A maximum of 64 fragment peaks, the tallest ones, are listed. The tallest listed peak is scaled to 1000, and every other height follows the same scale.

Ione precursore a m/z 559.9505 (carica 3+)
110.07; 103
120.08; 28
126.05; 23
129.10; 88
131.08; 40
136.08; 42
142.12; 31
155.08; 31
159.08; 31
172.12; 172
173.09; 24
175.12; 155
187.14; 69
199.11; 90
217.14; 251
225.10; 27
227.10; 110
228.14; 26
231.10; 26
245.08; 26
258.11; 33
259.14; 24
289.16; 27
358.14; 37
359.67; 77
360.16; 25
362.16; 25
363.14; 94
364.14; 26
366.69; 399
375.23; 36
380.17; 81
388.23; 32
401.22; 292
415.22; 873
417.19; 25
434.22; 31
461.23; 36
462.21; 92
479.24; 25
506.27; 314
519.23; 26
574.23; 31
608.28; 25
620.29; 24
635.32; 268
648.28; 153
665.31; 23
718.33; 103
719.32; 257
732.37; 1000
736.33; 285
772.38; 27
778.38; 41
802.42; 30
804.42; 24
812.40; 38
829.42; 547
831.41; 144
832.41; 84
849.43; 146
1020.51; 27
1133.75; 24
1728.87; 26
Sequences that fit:
1. QNHVGEALPPEMVTR: confident, 99%
Formula: C71H116N22O23S | Calculated mass: 1676.8304 Da | Explained intensity: 77% | Source protein: MTOR-associated protein MEAK7 (MEAK7, Q6P9B6) | Location: 51-65 | Organism: Homo sapiens | Measured neutral mass: 1676.830 Da | Order taken from the database: Q1-H3, G5-A7, V13-T14
Peak identities:
| m/z | ion |
|---|---|
| 175.12 | y1 |
| 375.23 | y3 |
| 506.27 | y4 |
| 635.32 | y5 |
| 732.37 | y6 |
| 366.69 | y6(2+) |
| 829.42 | y7 |
| 415.22 | y7(2+) |
| 380.17 | b3 |
| 479.24 | b4 |
| 736.33 | b7 |
| 849.43 | b8 |
| 259.14 | y2-17 |
| 812.40 | y7-17 |
| 225.10 | b2-18 |
| 362.16 | b3-18 |
| 363.14 | b3-17 |
| 461.23 | b4-18 |
| 462.21 | b4-17 |
| 519.23 | b5-17 |
| 648.28 | b6-17 |
| 718.33 | b7-18 |
| 719.32 | b7-17 |
| 359.67 | b7-18(2+) |
| 360.16 | b7-17(2+) |
| 831.41 | b8-18 |
| 199.11 | int PE-28 |
| 227.10 | int PE |
| 258.11 | int GEA |
| 358.14 | int PEM |
| 110.07 | immonium H |

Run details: The sample comes from Homo sapiens. Fragmentation technique: HCD.